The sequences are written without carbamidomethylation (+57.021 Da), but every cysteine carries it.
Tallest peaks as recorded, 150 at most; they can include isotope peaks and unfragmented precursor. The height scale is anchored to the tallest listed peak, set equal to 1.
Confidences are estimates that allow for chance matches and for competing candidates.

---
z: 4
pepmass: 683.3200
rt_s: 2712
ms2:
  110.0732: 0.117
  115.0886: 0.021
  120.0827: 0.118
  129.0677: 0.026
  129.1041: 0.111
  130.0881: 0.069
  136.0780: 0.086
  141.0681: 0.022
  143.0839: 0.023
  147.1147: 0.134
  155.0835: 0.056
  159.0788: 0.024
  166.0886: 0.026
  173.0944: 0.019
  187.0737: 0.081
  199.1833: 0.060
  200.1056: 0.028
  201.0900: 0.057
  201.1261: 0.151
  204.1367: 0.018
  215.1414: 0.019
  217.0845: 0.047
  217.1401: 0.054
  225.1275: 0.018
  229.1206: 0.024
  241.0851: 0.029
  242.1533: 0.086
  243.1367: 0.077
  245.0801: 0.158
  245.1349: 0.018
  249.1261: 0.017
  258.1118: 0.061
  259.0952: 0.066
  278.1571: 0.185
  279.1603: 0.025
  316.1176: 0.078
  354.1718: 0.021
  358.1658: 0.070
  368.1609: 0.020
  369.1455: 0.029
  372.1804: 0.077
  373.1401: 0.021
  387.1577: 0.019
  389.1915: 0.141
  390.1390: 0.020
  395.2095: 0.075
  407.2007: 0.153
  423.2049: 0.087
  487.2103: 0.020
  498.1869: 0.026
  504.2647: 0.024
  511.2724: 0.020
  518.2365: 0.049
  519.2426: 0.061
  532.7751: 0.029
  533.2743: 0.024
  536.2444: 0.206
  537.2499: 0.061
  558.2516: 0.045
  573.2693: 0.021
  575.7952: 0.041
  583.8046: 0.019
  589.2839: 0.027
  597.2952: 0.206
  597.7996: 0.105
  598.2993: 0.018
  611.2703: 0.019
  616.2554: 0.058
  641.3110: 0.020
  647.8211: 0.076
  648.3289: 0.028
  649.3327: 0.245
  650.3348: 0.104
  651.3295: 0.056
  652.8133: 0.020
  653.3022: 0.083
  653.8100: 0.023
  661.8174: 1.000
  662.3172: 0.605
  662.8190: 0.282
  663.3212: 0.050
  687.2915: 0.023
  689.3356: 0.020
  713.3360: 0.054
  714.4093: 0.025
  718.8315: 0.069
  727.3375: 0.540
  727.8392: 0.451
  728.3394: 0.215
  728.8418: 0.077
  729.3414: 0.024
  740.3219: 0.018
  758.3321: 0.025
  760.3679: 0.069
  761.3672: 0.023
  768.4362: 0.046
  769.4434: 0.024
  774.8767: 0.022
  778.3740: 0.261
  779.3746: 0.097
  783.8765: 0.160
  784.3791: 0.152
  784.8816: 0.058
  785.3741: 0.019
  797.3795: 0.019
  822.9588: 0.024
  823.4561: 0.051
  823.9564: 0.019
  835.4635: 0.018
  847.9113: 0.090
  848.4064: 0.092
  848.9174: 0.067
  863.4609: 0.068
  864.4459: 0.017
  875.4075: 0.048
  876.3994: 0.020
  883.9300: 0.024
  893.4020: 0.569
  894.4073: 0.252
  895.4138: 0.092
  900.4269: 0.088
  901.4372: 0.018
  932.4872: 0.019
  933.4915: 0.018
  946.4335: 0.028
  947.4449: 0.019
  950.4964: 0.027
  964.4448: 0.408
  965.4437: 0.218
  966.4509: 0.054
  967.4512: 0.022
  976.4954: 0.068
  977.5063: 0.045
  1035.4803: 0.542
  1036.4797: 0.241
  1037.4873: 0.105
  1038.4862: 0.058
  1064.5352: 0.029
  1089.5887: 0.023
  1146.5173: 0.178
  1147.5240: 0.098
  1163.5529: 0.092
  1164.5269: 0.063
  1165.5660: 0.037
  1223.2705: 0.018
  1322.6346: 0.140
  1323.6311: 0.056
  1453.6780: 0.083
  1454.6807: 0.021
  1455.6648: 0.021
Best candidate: GDIHGRNLSNEEMIQ[+0.9840]AADELEEMK [probable, 85%] or GDIHGRNLSNEEMIQAADELEEMK via the M+1 peak [outside chance, 15%]
Mods: deamidation on Q15; Formula: C111H180N32O44S2; Theoretical neutral mass: 2729.2273 Da; Precursor error: +8.6 ppm; Matched intensity: 83%; Protein match: Transcription elongation factor A protein-like 1 (TCEAL1, Q15170); Protein positions: 115-138; Residues whose order the peaks leave open: G1-H4, G5-L8
Fragment assignments (top candidate):
147.1147,y1
278.1571,y2
407.2007,y3
536.2444,y4
649.3327,y5
778.3740,y6
893.4020,y7
964.4448,y8
1035.4803,y9
1164.5269,y10
423.2049,b4
863.4609,b8
950.4964,b9
1064.5352,b10
532.7751,b10^2+
597.2952,b11^2+
1322.6346,b12
661.8174,b12^2+
1453.6780,b13
727.3375,b13^2+
783.8765,b14^2+
883.9300,b16^2+
129.1041,y1-H2O
130.0881,y1-NH3
389.1915,y3-H2O
518.2365,y4-H2O
760.3679,y6-H2O
946.4335,y8-H2O
1146.5173,y10-H2O
932.4872,b9-H2O
652.8133,b12-H2O^2+
653.3022,b12-NH3^2+
718.8315,b13-NH3^2+
774.8767,b14-H2O^2+
875.4075,b16-NH3^2+
395.2095,a4
835.4635,a8
115.0886,int. AA-CO
143.0839,int. AA
159.0788,int. AD-CO
173.0944,int. Q[+0.9840]A-CO
187.0737,int. AD
201.0900,int. Q[+0.9840]A
201.1261,int. LS
215.1414,int. IQ[+0.9840]-CO
217.0845,int. DE-CO
217.1401,int. MI-CO
229.1206,int. DI
241.0851,int. EE-H2O
243.1367,int. IQ[+0.9840]
245.0801,int. DE
245.1349,int. MI
258.1118,int. AAD
259.0952,int. EE
316.1176,int. ADE
354.1718,int. ELE-H2O
358.1658,int. DEL
372.1804,int. ELE
373.1401,int. NEE
387.1577,int. Q[+0.9840]AAD
390.1390,int. EEM
487.2103,int. DELE
110.0732,H immonium
279.1603,y2 isotope
533.2743,b10^2+ isotope
537.2499,y4 isotope
597.7996,b11^2+ isotope
598.2993,b11^2+ 2nd isotope
650.3348,y5 isotope
653.8100,b12-NH3^2+ isotope
662.3172,b12^2+ isotope
662.8190,b12^2+ 2nd isotope
663.3212,b12^2+ 3rd isotope
727.8392,b13^2+ isotope
728.3394,b13^2+ 2nd isotope
728.8418,b13^2+ 3rd isotope
761.3672,y6-H2O isotope
779.3746,y6 isotope
784.3791,b14^2+ isotope
784.8816,b14^2+ 2nd isotope
894.4073,y7 isotope
895.4138,y7 2nd isotope
933.4915,b9-H2O isotope
947.4449,y8-H2O isotope
965.4437,y8 isotope
966.4509,y8 2nd isotope
967.4512,y8 3rd isotope
1036.4797,y9 isotope
1037.4873,y9 2nd isotope
1038.4862,y9 3rd isotope
1147.5240,y10-H2O isotope
1323.6311,b12 isotope
1454.6807,b13 isotope

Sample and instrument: The sample analysed here came from Homo sapiens. The peptides come from proteins digested with trypsin. The data were collected using HCD fragmentation.